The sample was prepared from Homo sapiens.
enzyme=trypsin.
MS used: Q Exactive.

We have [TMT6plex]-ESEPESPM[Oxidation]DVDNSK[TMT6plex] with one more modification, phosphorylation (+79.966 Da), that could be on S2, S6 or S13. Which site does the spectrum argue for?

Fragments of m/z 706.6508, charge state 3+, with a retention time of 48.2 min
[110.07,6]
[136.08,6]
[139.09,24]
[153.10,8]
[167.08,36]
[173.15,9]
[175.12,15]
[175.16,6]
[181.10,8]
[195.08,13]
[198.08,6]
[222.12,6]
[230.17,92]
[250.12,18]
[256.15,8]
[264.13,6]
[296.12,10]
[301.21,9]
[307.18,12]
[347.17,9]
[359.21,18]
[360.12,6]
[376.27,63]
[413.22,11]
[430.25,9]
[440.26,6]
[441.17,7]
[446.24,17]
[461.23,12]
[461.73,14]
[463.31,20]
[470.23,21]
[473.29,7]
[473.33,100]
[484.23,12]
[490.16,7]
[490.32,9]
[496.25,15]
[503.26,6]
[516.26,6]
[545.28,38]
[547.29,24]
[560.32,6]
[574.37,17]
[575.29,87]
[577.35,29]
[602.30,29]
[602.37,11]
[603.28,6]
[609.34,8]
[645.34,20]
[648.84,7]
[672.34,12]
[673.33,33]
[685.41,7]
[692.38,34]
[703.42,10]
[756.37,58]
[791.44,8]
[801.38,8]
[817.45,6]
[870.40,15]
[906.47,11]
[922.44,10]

The evidence from b2 at 446.24, b3 at 575.29 and b4 at 672.34 fits S6 and not S2. y2 at 463.31, y3 at 577.35 and y4 at 692.38 can be matched with the modification on S6, but not with it on S13. The site is S6: [TMT6plex]-ESEPES[Phospho]PM[Oxidation]DVDNSK[TMT6plex].

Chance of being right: 0.99
Identified fragments: y1 376.27 | y2 463.31 | y3 577.35 | y4 692.38 | y5 791.44 | y6 906.47 | b1 359.21 | b2 446.24 | b3 575.29 | b4 672.34 | b5 801.38 | y3-NH3 560.32 | b6-H3PO4 870.40 | a3 547.29 | internal PM[Oxidation]D 360.12 | whole tag 230.17